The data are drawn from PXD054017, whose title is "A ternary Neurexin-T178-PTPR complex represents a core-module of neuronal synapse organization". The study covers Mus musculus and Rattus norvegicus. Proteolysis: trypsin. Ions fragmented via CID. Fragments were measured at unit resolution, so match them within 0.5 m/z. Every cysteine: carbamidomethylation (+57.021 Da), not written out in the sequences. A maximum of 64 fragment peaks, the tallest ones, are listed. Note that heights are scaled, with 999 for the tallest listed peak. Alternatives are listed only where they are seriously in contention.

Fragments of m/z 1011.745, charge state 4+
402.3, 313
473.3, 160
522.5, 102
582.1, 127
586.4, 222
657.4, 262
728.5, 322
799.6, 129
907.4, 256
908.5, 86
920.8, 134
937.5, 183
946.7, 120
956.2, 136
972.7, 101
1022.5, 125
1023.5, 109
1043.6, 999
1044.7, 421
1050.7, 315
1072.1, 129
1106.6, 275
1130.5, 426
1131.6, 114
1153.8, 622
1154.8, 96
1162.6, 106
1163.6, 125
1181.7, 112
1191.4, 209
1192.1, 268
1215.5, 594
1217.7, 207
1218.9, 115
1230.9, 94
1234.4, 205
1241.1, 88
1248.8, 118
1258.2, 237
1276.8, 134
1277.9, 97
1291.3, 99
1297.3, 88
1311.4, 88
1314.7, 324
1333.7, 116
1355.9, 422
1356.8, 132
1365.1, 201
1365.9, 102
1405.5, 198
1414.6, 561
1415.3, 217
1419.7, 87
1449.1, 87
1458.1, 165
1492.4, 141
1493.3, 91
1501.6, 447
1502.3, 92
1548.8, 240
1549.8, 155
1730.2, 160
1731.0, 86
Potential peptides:
#1 SSQGSSMEIDPQATEPGQLRPDDSLTVSSPFAAAIAGAVR 0.90
Chemical formula: C170H275N49O63S | Theoretical neutral mass: 4042.9542 Da | Bonds covered: 15 of 39 | Residues the ladder does not order: S1-I9, P11-T14, P16-R20, P21-T26, P30-F31, G37-R40
What each peak is:
402.3	y4
473.3	y5 +A
586.4	y6 +I
657.4	y7 +A
728.5	y8 +A
799.6	y9 +A
1043.6	y11 +PF
522.5	y11^2
1130.5	y12 +S
1217.7	y13 +S
907.4	b9
1022.5	b10 +D
1419.7	b14
1548.8	b15 +E
1050.7	b20^2
1365.1	b26^2
1414.6	b27^2 +V
1458.1	b28^2 +S
1501.6	b29^2 +S
1730.2	b34^2
1162.6	y23-H2O^2
1492.4	b29-H2O^2
1248.8	y25^2 or b24-H2O^2
908.5	b9 13C
1044.7	y11 13C
1131.6	y12 13C
1218.9	y13 13C